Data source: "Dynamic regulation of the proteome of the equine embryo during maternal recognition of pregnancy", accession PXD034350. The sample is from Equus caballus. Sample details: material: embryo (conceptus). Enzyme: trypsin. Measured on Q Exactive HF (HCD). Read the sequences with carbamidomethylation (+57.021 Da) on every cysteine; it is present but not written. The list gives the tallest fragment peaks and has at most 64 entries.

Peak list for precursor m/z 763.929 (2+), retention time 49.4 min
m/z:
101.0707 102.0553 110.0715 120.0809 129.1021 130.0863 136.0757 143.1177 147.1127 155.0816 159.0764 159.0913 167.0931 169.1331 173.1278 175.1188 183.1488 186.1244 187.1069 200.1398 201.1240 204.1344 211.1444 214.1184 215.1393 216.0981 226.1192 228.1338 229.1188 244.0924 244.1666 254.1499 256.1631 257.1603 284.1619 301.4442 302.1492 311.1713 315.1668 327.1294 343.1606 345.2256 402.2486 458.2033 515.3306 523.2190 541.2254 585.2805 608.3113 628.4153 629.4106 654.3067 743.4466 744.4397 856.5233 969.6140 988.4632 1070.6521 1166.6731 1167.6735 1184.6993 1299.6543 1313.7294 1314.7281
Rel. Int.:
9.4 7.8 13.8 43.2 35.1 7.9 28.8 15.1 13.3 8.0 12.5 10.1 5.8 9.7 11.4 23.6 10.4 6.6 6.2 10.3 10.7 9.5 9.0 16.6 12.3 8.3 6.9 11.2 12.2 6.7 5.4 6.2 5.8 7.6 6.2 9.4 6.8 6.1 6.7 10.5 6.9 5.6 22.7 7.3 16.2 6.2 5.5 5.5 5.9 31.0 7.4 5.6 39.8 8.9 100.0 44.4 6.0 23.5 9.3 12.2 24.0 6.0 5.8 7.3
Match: GGVENTILDILGGLR
Certainty: secure, 99%
Calculated mass: 1525.8464 Da | Intensity explained: 55% | Backbone bonds with an ion: 11 of 14 | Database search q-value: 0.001
Matched peaks: 175.1188 is y1+ | 345.2256 is y3+ | 402.2486 is y4+ | 515.3306 is y5+ | 628.4153 is y6+ | 743.4466 is y7+ | 856.5233 is y8+ | 969.6140 is y9+ | 1070.6521 is y10+ | 1184.6993 is y11+ | 1313.7294 is y12+ | 214.1184 is b3+ | 343.1606 is b4+ | 1166.6731 is y11-H2O+ | 1167.6735 is y11-NH3+ | 541.2254 is b6-NH3+ | 654.3067 is b7-NH3+ | 186.1244 is a3+ | 315.1668 is a4+ | 201.1240 is internal VE-CO | 215.1393 is internal TI | 216.0981 is internal NT | 228.1338 is internal LGG | 229.1188 is internal VE | 244.0924 is internal EN | 102.0553 is E immonium | 1314.7281 is y12+ iso1